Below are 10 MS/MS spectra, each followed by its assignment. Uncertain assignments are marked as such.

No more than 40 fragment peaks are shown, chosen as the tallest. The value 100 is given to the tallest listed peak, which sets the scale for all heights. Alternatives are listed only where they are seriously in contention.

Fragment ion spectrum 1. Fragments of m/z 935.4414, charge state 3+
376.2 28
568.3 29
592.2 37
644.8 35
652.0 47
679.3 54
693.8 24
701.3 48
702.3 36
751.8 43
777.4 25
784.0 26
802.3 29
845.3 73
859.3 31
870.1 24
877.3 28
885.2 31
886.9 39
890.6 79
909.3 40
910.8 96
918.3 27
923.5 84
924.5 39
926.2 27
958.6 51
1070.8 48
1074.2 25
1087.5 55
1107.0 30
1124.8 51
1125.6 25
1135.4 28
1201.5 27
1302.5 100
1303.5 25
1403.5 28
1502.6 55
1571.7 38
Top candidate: unknown

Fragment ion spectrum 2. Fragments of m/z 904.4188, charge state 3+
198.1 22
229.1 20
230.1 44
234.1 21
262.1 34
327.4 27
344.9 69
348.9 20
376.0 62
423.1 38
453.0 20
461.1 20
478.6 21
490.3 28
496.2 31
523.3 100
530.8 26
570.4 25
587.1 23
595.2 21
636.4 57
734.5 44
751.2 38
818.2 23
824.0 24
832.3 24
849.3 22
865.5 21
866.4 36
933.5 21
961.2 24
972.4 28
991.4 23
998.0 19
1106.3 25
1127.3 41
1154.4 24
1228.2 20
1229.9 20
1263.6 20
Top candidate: (tmt)-GSGSS(ph)FEQSFNFNFDDLFK(tmt) (toss-up, 45%); (tmt)-GSGS(ph)SFEQSFNFNFDDLFK(tmt) (toss-up, 40%); (tmt)-GS(ph)GSSFEQSFNFNFDDLFK(tmt) (long shot, 10%)
Protein: DnaJ homolog subfamily B member 9 (DNAJB9, Q9UBS3)
Position in protein: 102-120
Species: Homo sapiens
Fragment annotation for the first candidate: 262.1 (y2++), 376.0 (y1), 523.3 (y2), 587.1 (b5-H3PO4), 636.4 (y3), 751.2 (y4), 832.3 (b6), 849.3 (y5-NH3), 866.4 (y5), 961.2 (b7), 991.4 (b8-H3PO4), 1127.3 (y7)

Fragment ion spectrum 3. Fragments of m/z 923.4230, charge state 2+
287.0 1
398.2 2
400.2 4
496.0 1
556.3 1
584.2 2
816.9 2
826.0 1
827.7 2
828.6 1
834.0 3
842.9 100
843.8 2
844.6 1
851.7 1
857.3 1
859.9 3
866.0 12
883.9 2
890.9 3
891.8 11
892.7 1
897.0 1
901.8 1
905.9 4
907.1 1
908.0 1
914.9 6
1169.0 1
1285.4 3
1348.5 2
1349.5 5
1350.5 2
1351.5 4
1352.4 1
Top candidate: no peptide assigned

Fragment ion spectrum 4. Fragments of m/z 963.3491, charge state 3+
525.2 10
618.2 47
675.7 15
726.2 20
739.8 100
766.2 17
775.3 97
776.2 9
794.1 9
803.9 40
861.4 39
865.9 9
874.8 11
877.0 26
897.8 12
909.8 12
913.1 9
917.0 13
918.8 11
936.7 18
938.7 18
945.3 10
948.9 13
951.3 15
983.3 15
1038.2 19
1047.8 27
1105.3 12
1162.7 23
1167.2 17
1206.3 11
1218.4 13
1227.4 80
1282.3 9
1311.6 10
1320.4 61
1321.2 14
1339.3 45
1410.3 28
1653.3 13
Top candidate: (tmt)-AIHSS(ph)DEGEDQAGDEDEDDEWDD (toss-up, 50%); (tmt)-AIHS(ph)SDEGEDQAGDEDEDDEWDD (toss-up, 50%)
Protein: Actin nucleation-promoting factor WAS (WAS, P42768)
Position in protein: 480-502
Species: Homo sapiens
Fragment annotation for the first candidate: 525.2 (b7++), 618.2 (b9++), 675.7 (b10++), 726.2 (b12-H3PO4++), 739.8 (b11++), 766.2 (b12-H2O++), 775.3 (b12++), 794.1 (y6), 803.9 (b13++), 861.4 (b14++), 877.0 (b15-H3PO4++), 951.3 (b7-H3PO4), 983.3 (b16++), 1038.2 (y8), 1047.8 (b17++), 1105.3 (b18++), 1162.7 (b19++), 1167.2 (y9), 1218.4 (b20-H2O++ or b9-NH3), 1227.4 (b20++), 1282.3 (y10), 1311.6 (b21-H2O++), 1320.4 (b21++), 1339.3 (y11), 1410.3 (y12), 1653.3 (y14)

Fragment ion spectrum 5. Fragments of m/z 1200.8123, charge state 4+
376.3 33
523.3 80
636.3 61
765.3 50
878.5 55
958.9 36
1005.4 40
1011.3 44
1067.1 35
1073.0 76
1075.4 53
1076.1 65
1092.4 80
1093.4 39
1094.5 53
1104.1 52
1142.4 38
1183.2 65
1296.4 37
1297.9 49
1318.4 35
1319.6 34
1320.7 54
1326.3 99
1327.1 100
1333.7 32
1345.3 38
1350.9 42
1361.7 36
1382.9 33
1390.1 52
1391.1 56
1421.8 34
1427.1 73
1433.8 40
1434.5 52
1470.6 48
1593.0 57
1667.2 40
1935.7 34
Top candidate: unassigned

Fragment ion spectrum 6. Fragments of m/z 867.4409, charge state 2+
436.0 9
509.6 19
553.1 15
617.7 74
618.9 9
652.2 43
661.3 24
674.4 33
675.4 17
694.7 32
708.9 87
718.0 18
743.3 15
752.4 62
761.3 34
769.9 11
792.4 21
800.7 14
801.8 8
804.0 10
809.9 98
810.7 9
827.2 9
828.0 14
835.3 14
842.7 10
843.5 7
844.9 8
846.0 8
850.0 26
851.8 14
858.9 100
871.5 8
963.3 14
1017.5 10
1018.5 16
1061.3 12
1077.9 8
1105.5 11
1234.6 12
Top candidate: (tmt)-SK(tmt)PVFSESLS(ph)D (likely, 70%); (tmt)-SK(tmt)PVFSES(ph)LSD (long shot, 25%)
Protein: Mitochondrial import inner membrane translocase subunit Tim8 A (TIMM8A, O60220)
Position in protein: 87-97
Species: Homo sapiens
Fragment annotation for the first candidate: 509.6 (b5++), 553.1 (b6++), 617.7 (b7++), 674.4 (b2), 675.4 (b2 isotope), 743.3 (a3), 752.4 (b10-H3PO4++), 842.7 (a4), 858.9 (p-H2O++), 963.3 (y8), 1017.5 (b5)

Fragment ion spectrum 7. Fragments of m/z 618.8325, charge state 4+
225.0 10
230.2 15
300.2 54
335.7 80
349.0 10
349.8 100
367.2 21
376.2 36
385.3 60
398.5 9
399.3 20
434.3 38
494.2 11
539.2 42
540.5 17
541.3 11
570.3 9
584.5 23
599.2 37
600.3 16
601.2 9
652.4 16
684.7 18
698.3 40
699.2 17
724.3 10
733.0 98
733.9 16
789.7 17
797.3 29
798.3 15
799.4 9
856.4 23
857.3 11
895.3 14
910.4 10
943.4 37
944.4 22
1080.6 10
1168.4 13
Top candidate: (tmt)-HYS(ph)VVLPTVSHSGFLYK(tmt) (near certain, 99%)
Protein: Arf-GAP with Rho-GAP domain, ANK repeat and PH domain-containing protein 1 (ARAP1, Q96P48)
Position in protein: 736-752
Species: Homo sapiens
Fragment annotation: 300.2 (b3-H3PO4++), 349.0 (b3++), 349.8 (b4-H3PO4++), 367.2 (b1), 376.2 (y1), 398.5 (b4++), 399.3 (b5-H3PO4++), 539.2 (y2), 584.5 (y8++), 599.2 (b3-H3PO4), 600.3 (b3-H3PO4 isotope), 652.4 (y3), 684.7 (y10++), 698.3 (b4-H3PO4), 699.2 (b4-H3PO4 isotope), 724.3 (y11-NH3++ or y11-H2O++), 733.0 (y11++), 789.7 (y12++), 797.3 (b5-H3PO4), 798.3 (b5-H3PO4 isotope), 799.4 (y4), 856.4 (y5), 857.3 (y5 isotope), 895.3 (b5), 910.4 (b6-H3PO4), 943.4 (y6), 944.4 (y6 isotope), 1080.6 (y7)

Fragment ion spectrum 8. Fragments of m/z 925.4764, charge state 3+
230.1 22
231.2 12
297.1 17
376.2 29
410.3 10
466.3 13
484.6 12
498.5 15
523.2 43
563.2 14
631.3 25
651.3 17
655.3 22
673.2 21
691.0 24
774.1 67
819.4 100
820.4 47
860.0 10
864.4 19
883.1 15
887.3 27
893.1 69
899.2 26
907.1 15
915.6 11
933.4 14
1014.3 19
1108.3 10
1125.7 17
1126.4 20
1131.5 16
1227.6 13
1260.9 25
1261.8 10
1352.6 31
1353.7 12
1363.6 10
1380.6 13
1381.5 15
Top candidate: unassigned

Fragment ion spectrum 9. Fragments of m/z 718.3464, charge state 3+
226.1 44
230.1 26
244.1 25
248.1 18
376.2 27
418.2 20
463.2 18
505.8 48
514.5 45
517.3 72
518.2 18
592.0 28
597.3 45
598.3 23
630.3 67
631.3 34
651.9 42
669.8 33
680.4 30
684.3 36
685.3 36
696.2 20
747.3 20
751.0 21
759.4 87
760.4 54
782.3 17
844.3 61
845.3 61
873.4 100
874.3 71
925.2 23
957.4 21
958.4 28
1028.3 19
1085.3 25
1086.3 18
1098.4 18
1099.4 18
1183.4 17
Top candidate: (tmt)-STVIENPGALC(cam)S(ph)PQSQR (likely, 80%); (tmt)-STVIENPGALC(cam)SPQS(ph)QR (long shot, 20%)
Protein: Tyrosine-protein kinase FRK (FRK, P42685)
Position in protein: 26-42
Species: Homo sapiens
Fragment annotation for the first candidate: 418.2 (b2), 514.5 (b8++), 517.3 (b3), 592.0 (y10++ or y11-H3PO4++), 597.3 (b10-H2O++ or y5-H2O), 630.3 (b4), 631.3 (b4 isotope), 684.3 (y6-H3PO4), 759.4 (b5), 760.4 (b5 isotope), 782.3 (y6), 844.3 (y7-H3PO4), 873.4 (b6), 874.3 (b6 isotope), 925.2 (y7-NH3), 957.4 (y8-H3PO4), 1085.3 (y10-H3PO4), 1086.3 (y10-H3PO4 isotope), 1098.4 (b9), 1183.4 (y10)

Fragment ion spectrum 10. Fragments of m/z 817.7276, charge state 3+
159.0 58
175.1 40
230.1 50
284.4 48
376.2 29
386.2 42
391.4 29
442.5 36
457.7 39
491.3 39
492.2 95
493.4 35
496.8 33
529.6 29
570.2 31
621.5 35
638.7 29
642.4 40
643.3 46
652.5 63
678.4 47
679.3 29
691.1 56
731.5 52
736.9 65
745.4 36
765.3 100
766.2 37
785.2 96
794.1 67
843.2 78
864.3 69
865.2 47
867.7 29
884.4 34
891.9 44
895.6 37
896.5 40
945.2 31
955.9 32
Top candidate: unassigned

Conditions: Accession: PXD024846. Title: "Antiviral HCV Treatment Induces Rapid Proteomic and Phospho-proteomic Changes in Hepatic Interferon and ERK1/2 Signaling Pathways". The biological material was derived from Homo sapiens. The experiment used Orbitrap Fusion as its mass spectrometer. The fragment scans are low resolution (about ±0.5 m/z).